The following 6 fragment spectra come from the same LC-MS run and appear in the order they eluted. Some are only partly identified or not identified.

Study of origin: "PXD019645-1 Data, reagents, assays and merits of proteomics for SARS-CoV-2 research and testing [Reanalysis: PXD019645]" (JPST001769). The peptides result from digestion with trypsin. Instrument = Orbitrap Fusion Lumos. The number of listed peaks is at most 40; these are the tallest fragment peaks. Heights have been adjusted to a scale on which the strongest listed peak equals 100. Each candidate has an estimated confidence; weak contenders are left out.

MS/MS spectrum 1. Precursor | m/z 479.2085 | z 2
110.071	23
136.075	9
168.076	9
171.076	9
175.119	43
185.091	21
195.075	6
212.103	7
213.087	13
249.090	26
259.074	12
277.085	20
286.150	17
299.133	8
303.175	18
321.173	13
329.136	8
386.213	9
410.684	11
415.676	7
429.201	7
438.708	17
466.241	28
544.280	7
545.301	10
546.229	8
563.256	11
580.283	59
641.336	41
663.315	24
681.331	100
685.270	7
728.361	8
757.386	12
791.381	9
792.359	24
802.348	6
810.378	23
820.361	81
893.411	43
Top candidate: M[+15.9949]ETNYQR
Est. probability: 0.99
Modified residues: oxidation on M1
Monoisotopic mass: 956.4022 Da
Mass error: +0.3 ppm
Matched intensity: 53%
Fragment matches:
136.075  immonium Y
175.119  y1
213.087  b2-64
249.090  a2
259.074  b2-18
277.085  b2
286.150  y2-17
303.175  y2
466.241  y3
563.256  y4-17
580.283  y4
663.315  y5-18
681.331  y5
792.359  y6-18
810.378  y6

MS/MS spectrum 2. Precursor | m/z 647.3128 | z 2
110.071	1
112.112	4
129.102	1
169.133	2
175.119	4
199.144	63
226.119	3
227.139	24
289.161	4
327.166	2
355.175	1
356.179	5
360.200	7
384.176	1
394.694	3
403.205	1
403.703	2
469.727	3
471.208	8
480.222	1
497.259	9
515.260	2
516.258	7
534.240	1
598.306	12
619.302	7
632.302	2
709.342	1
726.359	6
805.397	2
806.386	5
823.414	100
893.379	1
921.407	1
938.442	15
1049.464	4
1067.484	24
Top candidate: unidentified

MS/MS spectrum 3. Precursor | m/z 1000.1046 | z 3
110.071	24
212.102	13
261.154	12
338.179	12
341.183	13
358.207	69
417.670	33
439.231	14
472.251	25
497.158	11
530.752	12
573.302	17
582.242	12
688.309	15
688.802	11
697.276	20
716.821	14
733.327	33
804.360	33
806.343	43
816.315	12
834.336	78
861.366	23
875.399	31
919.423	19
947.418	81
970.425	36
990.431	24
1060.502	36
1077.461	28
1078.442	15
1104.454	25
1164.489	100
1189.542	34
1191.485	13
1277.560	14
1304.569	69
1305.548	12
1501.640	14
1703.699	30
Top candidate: LSHEDDHILEDAGSSDISSDAAC[+57.0215]TNPNK
Est. probability: 0.99
Modified residues: carbamidomethylation on C23
Monoisotopic mass: 2997.2894 Da
Mass error: +0.9 ppm
Matched intensity: 89%
Fragment matches:
110.071  immonium H
212.102  int NP
261.154  y2
338.179  b3
341.183  y3-17
358.207  y3
417.670  b7(2+)
472.251  y4
497.158  int HEDD
530.752  b9(2+)
573.302  y5
582.242  b5
688.309  b12(2+)
697.276  b6
716.821  b13(2+)
733.327  y6
804.360  y7
806.343  a7
816.315  b7-18
834.336  b7
861.366  b16(2+)
875.399  y8
919.423  a8
947.418  b8
990.431  y9
1060.502  b9
1077.461  y10
1164.489  y11
1189.542  b10
1277.560  y12
1304.569  b11
1501.640  b14-18
1703.699  b16-18

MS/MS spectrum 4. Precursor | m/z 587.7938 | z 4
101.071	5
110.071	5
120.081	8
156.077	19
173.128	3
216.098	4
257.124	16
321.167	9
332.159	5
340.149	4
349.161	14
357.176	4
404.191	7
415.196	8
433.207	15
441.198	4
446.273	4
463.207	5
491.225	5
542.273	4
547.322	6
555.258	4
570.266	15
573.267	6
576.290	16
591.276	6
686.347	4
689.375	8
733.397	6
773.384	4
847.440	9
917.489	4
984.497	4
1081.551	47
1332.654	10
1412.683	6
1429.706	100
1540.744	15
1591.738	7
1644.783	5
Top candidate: QEVFSLSQPGGHPHNWTAISR
Est. probability: 0.99
Modified residues: none
Monoisotopic mass: 2347.1458 Da
Mass error: +0.1 ppm
Matched intensity: 64%
Fragment matches:
101.071  a1
110.071  immonium H
120.081  immonium F
216.098  int SQ
340.149  b3-17
349.161  int PHN
357.176  b3
446.273  y4
547.322  y5
573.267  b5-18
591.276  b5
686.347  b6-18
733.397  y6
773.384  b7-18
847.440  y7
984.497  y8
1081.551  y9
1332.654  y12
1412.683  y13-17
1429.706  y13
1540.744  y14-17
1644.783  y15

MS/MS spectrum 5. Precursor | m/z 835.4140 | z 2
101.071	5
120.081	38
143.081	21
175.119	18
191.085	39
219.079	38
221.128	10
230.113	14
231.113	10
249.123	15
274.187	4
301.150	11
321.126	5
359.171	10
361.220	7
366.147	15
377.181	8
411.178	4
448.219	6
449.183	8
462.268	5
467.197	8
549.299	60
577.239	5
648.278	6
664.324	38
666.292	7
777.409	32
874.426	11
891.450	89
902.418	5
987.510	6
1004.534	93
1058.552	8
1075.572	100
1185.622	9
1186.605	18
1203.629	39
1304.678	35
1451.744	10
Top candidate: SMFTQALNLDSTSVR
Est. probability: 0.99
Modified residues: none
Monoisotopic mass: 1668.8141 Da
Mass error: -0.4 ppm
Matched intensity: 96%
Fragment matches:
101.071  immonium Q
120.081  immonium F
175.119  y1
191.085  a2
219.079  b2
221.128  int FT-28
230.113  int TQ
231.113  int FT-18
249.123  int FT
274.187  y2
301.150  int TQA
359.171  int FTQ-18
361.220  y3
366.147  b3
377.181  int FTQ
448.219  int FTQA
449.183  b4-18
462.268  y4
467.197  b4
549.299  y5
577.239  b5-18
648.278  b6-18
664.324  y6
666.292  b6
777.409  y7
874.426  y8-17
891.450  y8
987.510  y9-17
1004.534  y9
1058.552  y10-17
1075.572  y10
1185.622  y11-18
1186.605  y11-17
1203.629  y11
1304.678  y12
1451.744  y13

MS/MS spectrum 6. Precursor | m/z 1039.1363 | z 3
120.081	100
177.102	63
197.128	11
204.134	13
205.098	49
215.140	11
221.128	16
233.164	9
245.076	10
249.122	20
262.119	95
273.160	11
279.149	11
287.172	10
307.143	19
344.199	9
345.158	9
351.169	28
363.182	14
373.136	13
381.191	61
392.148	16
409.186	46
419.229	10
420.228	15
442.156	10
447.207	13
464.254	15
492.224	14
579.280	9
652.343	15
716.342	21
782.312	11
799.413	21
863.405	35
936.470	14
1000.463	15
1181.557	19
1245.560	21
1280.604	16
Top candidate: GFGFITFEDEQSVDQAVNMHFHDIM[+15.9949]GK
Est. probability: 0.90
Modified residues: oxidation on M25
Monoisotopic mass: 3114.3852 Da
Mass error: +0.6 ppm
Matched intensity: 85%
Fragment matches:
120.081  immonium F
177.102  a2
197.128  int IT-18
204.134  y2
205.098  b2
215.140  int IT
221.128  int TF-28
245.076  int ED
249.122  int TF
262.119  b3
287.172  y3-64
345.158  int VNM
351.169  y3
373.136  int DEQ
381.191  a4
392.148  int FED
409.186  b4
419.229  int GFIT
464.254  y4
492.224  y8-17(2+)
579.280  y5
652.343  y6-64
716.342  y6
799.413  y7-64
863.405  y7
936.470  y8-64
1000.463  y8
1181.557  y10-64
1245.560  y10